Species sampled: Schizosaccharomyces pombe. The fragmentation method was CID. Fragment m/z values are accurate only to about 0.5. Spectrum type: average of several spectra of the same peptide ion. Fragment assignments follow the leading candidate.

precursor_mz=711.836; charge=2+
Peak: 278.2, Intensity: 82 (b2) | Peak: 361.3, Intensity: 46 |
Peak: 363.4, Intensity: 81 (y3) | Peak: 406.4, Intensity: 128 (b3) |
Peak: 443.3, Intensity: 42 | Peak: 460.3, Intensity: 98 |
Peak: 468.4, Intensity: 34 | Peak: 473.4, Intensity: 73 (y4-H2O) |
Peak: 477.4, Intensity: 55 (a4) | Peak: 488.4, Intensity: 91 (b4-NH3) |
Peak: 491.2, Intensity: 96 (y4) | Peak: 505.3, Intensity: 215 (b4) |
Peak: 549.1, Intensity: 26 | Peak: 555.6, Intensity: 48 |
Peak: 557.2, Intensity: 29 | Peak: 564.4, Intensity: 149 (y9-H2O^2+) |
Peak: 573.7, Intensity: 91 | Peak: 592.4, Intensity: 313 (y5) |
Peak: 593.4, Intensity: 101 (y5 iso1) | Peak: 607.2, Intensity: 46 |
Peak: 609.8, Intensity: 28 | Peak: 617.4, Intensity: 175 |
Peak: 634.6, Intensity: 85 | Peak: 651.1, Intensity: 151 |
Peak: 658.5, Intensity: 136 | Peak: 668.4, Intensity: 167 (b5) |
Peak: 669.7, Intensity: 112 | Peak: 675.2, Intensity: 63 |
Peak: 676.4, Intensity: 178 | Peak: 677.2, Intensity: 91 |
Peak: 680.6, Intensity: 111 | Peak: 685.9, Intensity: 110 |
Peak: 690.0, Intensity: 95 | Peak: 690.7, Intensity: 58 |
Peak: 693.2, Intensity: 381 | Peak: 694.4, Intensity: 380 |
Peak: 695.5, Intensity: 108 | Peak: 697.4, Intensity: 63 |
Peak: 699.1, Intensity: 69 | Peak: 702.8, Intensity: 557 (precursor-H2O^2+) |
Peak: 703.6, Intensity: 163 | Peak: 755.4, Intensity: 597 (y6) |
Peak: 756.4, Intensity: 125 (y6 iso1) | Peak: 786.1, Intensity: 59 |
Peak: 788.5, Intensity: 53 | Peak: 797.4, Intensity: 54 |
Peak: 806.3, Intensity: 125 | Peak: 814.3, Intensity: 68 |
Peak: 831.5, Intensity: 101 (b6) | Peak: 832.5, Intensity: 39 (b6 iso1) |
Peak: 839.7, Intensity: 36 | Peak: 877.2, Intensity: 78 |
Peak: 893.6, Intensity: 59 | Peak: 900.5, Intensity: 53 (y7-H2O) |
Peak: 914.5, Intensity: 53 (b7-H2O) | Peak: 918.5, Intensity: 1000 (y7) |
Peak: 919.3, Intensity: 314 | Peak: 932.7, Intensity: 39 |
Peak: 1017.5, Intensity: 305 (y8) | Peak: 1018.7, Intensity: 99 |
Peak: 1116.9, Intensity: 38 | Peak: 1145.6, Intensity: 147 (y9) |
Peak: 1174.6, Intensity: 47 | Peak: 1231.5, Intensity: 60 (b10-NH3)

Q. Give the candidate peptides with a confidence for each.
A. YNQVYYTQTSR [0.99]

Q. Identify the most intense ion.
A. m/z: 918.5 | Ion: y7 | Description: the last 7 residues (YYTQTSR), charge 1+

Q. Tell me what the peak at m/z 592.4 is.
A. m/z 592.4 is assigned as y5, that is, the last 5 residues (TQTSR), charge 1+.

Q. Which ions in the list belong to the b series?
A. b2, b3, b4, b5 and b6.